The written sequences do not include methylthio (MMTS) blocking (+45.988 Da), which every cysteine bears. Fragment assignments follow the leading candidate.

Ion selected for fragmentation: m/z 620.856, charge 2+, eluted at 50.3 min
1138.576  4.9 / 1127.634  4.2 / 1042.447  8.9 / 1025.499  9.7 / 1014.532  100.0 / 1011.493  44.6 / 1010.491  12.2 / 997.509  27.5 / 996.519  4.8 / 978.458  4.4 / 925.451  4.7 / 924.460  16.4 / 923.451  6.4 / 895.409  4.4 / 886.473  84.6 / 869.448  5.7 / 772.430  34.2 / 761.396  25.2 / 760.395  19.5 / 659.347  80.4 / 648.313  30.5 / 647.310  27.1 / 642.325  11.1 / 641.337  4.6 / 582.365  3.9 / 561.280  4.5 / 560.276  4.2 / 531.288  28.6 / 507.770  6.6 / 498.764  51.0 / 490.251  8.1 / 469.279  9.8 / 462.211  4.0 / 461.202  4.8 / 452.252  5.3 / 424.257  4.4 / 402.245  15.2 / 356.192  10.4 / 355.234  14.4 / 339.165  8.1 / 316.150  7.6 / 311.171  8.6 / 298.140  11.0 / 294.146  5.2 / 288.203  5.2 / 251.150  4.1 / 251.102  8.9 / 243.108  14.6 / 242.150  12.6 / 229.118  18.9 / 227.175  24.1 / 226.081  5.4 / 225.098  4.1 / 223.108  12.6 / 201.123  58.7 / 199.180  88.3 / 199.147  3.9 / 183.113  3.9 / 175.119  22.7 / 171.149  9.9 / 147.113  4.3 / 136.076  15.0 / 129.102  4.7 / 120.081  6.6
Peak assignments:
175.119  y1 +R
288.203  y2 +I
402.245  y3 +N
531.288  y4 +E
659.347  y5 +Q
772.430  y6 +I
886.473  y7 +N
1014.532  y8 +Q
507.770  y8^2
227.175  b2 +LI
355.234  b3 +Q
469.279  b4 +N
582.365  b5 +I
641.337  y5-18
642.325  y5-17
869.448  y7-17
996.519  y8-18
997.509  y8-17
498.764  y8-18^2
452.252  b4-17
199.180  a2
242.150  int. IQ
243.108  int. QN
356.192  int. IQN
Hits:
* LIQNIQENIR (high, 99%)
Modifications: none
Chemical formula: C53H93N17O17
Theoretical neutral mass: 1239.6935 Da
Matched intensity: 59%
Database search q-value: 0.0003
Source protein: Immunity-related GTPase family M protein (Irgm, Q6AYC2)
Residues: 208-217
Taxon: Rattus norvegicus
Neutral mass: 1239.697 Da
Order not fixed by the main ion series: none

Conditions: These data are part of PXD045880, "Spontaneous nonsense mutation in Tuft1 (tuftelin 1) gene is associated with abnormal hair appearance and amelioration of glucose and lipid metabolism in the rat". This one is from Rattus norvegicus. Cleaved with trypsin. The measurements used Orbitrap Exploris 480 as the mass spectrometer and HCD for fragmentation.